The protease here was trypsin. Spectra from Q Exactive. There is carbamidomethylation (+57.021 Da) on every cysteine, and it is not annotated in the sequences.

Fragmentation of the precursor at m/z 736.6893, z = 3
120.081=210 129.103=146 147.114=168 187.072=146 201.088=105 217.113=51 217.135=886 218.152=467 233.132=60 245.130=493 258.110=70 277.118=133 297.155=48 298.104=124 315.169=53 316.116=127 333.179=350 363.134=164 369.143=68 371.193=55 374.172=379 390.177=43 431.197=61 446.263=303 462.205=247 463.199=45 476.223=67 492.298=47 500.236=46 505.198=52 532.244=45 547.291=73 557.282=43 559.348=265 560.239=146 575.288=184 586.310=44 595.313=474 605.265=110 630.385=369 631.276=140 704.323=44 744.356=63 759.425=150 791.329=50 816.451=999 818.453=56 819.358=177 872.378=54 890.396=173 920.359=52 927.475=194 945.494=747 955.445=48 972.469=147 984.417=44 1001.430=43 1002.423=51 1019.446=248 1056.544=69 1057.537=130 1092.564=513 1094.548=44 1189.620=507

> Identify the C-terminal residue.
K, lysine.

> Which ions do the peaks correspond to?
y1+ (147.11), y2+ (218.15), y3+ (333.18), y4+ (446.26), y5+ (559.35), y6+ (630.39), y7+ (759.43), y8+ (816.45), y9+ (945.49), y10+ (1092.56), y11+ (1189.62), y11++ (595.31), b3+ (315.17), b4+ (462.21), b5+ (575.29), b7+ (819.36), b8+ (890.40), b9+ (1019.45), y1-H2O+ (129.10), y9-H2O+ (927.48), y11-H2O++ (586.31), y14-NH3++ (744.36), b3-H2O+ (297.16), b5-H2O+ (557.28), b8-H2O+ (872.38), b9-CH4SO+ (955.45), b9-H2O+ (1001.43), b9-NH3+ (1002.42), a5+ (547.29), DA internal (187.07), AE internal (201.09), PF-CO internal (217.14), PF internal (245.13), GEA internal (258.11), FE internal (277.12), EDA-H2O internal (298.10), EDA internal (316.12), SQM[Oxidation] internal (363.13), GEAL internal (371.19), EPF internal (374.17), PFEG internal (431.20), SQM[Oxidation]I internal (476.22), M[Oxidation]IED internal (505.20), PFEGE internal (560.24), PFEGEA internal (631.28), imm F (120.08)

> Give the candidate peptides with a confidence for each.
VSQM[Oxidation]IEDAEPFEGEALLDAK - near certain

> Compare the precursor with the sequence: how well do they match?
Using the theoretical m/z of 736.6841, one obtains an error of +7.1 ppm.

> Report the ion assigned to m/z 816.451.
Identity of m/z 816.451: y8+ - the last 8 residues (GEALLDAK), charge 1+.

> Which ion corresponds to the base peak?
The peak at m/z 816.451 is y8+: the last 8 residues (GEALLDAK), charge 1+.